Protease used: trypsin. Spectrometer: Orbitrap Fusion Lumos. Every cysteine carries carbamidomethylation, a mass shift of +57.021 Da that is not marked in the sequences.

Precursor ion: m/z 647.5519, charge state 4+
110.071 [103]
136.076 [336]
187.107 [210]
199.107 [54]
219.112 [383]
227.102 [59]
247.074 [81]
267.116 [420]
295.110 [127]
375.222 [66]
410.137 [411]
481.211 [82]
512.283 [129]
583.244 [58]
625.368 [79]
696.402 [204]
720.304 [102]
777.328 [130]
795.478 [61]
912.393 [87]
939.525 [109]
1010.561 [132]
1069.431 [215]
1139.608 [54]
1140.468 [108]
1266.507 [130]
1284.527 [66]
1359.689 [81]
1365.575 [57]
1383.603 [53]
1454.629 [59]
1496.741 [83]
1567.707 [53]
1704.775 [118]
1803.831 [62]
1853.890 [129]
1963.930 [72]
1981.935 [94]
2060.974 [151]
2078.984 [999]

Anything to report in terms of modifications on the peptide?
Nope.

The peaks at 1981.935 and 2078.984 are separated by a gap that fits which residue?
The gap is 97.049, which matches proline (P), residue mass 97.053.

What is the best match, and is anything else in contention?
YMDVPENNQHGYEAGSVALHVEK
Confidence in the match: 99%
Alternatives: none found

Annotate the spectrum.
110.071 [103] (imm. H)
136.076 [336] (imm. Y)
187.107 [210] (internal-SV)
199.107 [54] (internal-PE-CO)
219.112 [383] (?)
227.102 [59] (internal-PE)
247.074 [81] (internal-MD)
267.116 [420] (a2)
295.110 [127] (b2)
375.222 [66] (y3)
410.137 [411] (b3)
481.211 [82] (?)
512.283 [129] (y4)
583.244 [58] (internal-PENNQ)
625.368 [79] (y5)
696.402 [204] (y6)
720.304 [102] (internal-PENNQH)
777.328 [130] (?)
795.478 [61] (y7)
912.393 [87] (?)
939.525 [109] (y9)
1010.561 [132] (y10)
1069.431 [215] (?)
1139.608 [54] (y11)
1140.468 [108] (?)
1266.507 [130] (?)
1284.527 [66] (?)
1359.689 [81] (y13)
1365.575 [57] (?)
1383.603 [53] (?)
1454.629 [59] (?)
1496.741 [83] (y14)
1567.707 [53] (?)
1704.775 [118] (?)
1803.831 [62] (?)
1853.890 [129] (?)
1963.930 [72] (y18-H2O)
1981.935 [94] (y18)
2060.974 [151] (y19-H2O)
2078.984 [999] (y19)

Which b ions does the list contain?
b2 and b3.

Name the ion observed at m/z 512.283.
m/z 512.283, ion y4, the last 4 residues (HVEK), charge 1+.

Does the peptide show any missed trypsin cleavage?
It has none.